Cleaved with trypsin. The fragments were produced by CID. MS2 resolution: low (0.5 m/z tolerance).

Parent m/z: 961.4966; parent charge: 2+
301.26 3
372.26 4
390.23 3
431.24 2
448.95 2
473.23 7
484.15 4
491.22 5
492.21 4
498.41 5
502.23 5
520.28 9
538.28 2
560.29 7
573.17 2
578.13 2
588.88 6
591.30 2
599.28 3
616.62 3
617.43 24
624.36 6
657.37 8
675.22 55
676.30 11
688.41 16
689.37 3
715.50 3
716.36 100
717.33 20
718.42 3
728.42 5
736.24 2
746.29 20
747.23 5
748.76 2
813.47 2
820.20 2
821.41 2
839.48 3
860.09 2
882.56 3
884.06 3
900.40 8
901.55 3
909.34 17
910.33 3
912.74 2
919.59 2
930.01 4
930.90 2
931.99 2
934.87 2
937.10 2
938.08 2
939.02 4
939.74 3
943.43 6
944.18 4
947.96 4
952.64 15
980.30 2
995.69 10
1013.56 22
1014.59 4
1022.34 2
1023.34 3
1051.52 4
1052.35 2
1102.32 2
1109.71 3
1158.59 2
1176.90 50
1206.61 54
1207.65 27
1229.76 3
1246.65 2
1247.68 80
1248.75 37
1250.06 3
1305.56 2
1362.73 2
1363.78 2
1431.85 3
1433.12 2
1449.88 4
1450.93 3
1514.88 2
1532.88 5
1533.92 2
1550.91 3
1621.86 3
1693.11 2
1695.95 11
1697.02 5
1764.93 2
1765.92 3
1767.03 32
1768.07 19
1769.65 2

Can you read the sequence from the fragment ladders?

Precursor m/z = 961.4966, charge = 2+, neutral mass = 1920.979 Da.

Starting from water plus a proton (19.018), the y series reads from the C-terminus:
y? 390.23: +371.21 = a stretch that the mass alone does not identify
y? 491.22: +100.99 = T
y? 578.13: +86.91 = S
y? 675.22: +97.09 = P
y? 746.29: +71.07 = A
y? 909.34: +163.05 = Y
y? 1206.61: +297.27 = maybe C(+57.02) + H; order not shown
y? 1305.56: +98.95 = V
y? 1362.73: +57.17 = G
y? 1621.86: +259.13 = maybe C(+57.02) + V, or M + Q; order not shown
Gap from the last y ion to MH+: 300.13 = A with the terminal +229.16

b ions read from the N-terminal end; the starting point is a proton (1.007):
b1 301.26: +300.25 = A with the terminal +229.16
b2 372.26: +71.00 = A
b4 560.29: +188.03 = maybe G + M, or S + T; order not shown
b5 617.43: +57.14 = G
b6 716.36: +98.93 = V
b7 813.47: +97.11 = P
b8 900.40: +86.93 = S
b9 1013.56: +113.16 = L/I
b11 1247.68: +234.12 = maybe A + Y, or F + S, or H + P, or M(+15.99) + S; order not shown
b? 1532.88: +285.20 = maybe E + R, or V + W; order not shown
b? 1695.95: +163.07 = Y
b? 1767.03: +71.08 = A
Remaining mass between the last b ion and MH+ - H2O: 136.95 = H

Partial sequence: [+229.1629]-AA<gap 188.03>GVPSLYAPSTYAH. Leu and Ile weigh the same, so both are written L.

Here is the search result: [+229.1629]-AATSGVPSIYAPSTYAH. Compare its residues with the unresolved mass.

188.03 Da is TS, whose residues add up to 188.080.
The whole peptide comes to 1920.978 Da, against 1920.979 measured.

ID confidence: 0.99
Peak labels: 716.36 (b6), 1247.68 (b11), 675.22 (y6), 1206.61 (y11), 1248.75 (b11 M+1), 1767.03 (b16), 1207.65 (y11 M+1), 617.43 (b5), 1013.56 (b9), 746.29 (y7), 717.33 (b6 M+1), 1768.07 (b16 M+1), 909.34 (y8), 688.41 (a6), 952.64 (precursor-H2O^2), 676.30 (y6 M+1), 1695.95 (b15), 995.69 (b9-H2O), 900.40 (b8), 657.37 (y6-H2O), 560.29 (b4), 1697.02 (b15 M+1), 1532.88 (b14), 491.22 (y4), 747.23 (y7 M+1), 372.26 (b2), 1014.59 (b9 M+1), 910.33 (y8 M+1), 882.56 (b8-H2O), 599.28 (b5-H2O), 901.55 (b8 M+1), 301.26 (b1), 1229.76 (b11-H2O), 390.23 (y3), 1621.86 (y16), 1514.88 (b14-H2O), 1533.92 (b14 M+1), 813.47 (b7), 1305.56 (y12), 1362.73 (y13), 578.13 (y5), 1158.59 (b10-H2O)